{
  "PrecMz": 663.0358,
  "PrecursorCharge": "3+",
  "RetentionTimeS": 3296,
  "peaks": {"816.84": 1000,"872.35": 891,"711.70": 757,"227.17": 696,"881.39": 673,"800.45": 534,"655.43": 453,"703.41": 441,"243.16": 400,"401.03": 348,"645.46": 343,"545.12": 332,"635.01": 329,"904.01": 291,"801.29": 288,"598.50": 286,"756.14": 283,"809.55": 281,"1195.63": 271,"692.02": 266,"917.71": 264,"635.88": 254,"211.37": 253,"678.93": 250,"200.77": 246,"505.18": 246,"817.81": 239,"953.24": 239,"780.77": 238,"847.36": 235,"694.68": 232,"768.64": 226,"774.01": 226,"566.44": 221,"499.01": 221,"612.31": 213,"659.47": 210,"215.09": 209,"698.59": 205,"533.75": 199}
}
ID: LIEPILIELFDDKSWR, probability 0.90
Calculated monoisotopic mass: 1986.0826 Da
Backbone bonds with an ion: 6 of 15
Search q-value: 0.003
Taxon: Caenorhabditis elegans
Order taken from the database: P4-I5, F10-R16
Fragment matches: {"y7": 953.24, "y8²⁺": 533.75, "y9": 1195.63, "y9²⁺": 598.50, "y11²⁺": 711.70, "y13²⁺": 816.84, "y13³⁺": 545.12, "y14²⁺": 881.39, "b2": 227.17, "b5": 566.44}

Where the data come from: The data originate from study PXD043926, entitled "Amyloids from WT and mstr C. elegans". The biological material was derived from Caenorhabditis elegans. Conditions of this sample: strain: N2; genotype: wild type; material: whole worms; time: young adult; extract: amyloid enrichment (water-recovered, NaCl-precipitated insoluble fraction). Proteins were cut into peptides with trypsin. MS2 spectra: HCD, acquired on Orbitrap Fusion Lumos. Expect fragment mass errors of up to 0.5 m/z.